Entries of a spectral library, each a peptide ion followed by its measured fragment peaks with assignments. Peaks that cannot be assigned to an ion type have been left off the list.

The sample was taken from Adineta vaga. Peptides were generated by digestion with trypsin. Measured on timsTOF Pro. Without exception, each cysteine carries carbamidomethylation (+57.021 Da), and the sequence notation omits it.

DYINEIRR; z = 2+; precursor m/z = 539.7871
251.103 50 a2
473.759 24 y7-NH3++
530.780 48 parent-H2O++
556.322 30 y4-NH3
635.268 20 b5
670.363 124 y5-NH3
687.386 38 y5
783.448 68 y6-NH3
800.474 35 y6
904.454 44 b7
963.540 252 y7
1078.568 999 parent
Reliability: 99%

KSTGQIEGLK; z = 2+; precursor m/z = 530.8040
317.222 86 y3
485.243 144 b5-NH3
559.340 110 y5
615.343 67 b6
670.385 88 y6-NH3
744.382 83 b7
744.426 264 y7
801.408 318 b8
827.469 69 y8-H2O
845.474 622 y8
886.502 63 a9
914.499 184 b9
932.502 836 y9
1060.600 999 parent
Reliability: 99%